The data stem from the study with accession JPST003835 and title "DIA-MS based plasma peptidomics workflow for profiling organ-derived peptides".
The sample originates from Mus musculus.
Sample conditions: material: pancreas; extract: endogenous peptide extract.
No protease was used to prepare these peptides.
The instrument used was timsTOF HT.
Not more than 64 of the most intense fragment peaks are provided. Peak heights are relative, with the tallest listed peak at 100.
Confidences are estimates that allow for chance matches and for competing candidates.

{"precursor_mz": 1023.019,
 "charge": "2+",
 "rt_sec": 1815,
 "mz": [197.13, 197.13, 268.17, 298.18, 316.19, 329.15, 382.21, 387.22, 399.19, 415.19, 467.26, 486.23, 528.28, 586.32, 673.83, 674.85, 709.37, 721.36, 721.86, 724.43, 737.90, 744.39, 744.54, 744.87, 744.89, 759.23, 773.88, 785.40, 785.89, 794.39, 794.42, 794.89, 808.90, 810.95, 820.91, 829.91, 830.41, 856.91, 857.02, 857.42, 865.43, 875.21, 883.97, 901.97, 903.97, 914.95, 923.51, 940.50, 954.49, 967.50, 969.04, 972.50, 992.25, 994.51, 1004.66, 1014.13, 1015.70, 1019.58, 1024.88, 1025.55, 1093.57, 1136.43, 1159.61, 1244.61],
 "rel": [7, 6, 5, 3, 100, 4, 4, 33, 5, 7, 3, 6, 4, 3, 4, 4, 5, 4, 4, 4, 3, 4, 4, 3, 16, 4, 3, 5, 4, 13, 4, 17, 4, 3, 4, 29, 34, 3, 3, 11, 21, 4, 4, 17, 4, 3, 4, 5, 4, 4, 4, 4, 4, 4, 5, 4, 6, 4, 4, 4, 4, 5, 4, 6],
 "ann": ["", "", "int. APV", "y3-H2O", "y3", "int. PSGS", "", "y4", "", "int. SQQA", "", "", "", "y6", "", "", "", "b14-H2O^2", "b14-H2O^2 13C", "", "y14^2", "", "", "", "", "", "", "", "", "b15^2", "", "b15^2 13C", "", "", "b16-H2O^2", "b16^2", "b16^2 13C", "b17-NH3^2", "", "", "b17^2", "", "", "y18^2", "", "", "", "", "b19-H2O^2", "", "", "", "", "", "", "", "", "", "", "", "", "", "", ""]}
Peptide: [Acetyl]-AEPSGSPVHVQLSQQAAPVT
Est. probability: 0.90
Mods: acetylation on the N-terminus
Formula: C88H141N25O31
Calculated mass: 2044.0225 Da
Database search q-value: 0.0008
Taxon: Mus musculus